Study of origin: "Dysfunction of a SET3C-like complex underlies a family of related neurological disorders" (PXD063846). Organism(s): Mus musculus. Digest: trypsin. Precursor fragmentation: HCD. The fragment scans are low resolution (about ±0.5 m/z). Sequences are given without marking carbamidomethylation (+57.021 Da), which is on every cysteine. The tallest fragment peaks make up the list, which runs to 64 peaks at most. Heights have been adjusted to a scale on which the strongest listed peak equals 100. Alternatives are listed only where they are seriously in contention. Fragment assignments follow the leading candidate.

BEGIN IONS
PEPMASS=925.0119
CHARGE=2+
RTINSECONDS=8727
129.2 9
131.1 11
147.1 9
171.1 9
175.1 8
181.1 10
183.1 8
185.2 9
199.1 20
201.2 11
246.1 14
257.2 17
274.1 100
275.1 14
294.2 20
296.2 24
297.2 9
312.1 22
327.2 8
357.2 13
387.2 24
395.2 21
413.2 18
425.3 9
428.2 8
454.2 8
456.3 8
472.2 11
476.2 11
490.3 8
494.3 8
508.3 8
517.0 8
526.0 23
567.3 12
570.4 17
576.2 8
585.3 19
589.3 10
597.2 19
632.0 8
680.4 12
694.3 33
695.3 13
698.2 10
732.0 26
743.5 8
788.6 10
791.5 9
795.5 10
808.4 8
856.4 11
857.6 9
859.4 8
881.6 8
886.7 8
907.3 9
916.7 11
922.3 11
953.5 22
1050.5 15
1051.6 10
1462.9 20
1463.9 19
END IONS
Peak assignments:
147.1: y1 +K
357.2: y3 +PL
472.2: y4 +D
856.4: y8
953.5: y9 +P
1050.5: y10 +P
526.0: y10^2
1462.9: y14
732.0: y14^2
788.6: y15^2 +I
274.1: b2 +IC
387.2: b3 +I
585.3: b5 +PT
129.2: y1-H2O
454.2: y4-H2O
859.4: y16-H2O^2
567.3: b5-H2O
680.4: b6-H2O
246.1: a2
456.3: a4
1051.6: y10 isotope
1463.9: y14 isotope
Assignment: ICIPTITPPPSLSDPLK, probability 0.99
Formula: C84H141N19O25S
Error: +1.4 ppm
Matched intensity: 44%
Bonds covered: 9 of 16
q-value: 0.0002
Protein: Ankyrin repeat domain 12 (Ankrd12, G5E893)
Precursor neutral mass: 1848.009 Da
Residues the ladder does not order: I1-C2, P4-T5, I6-T7, P10-S13, P15-L16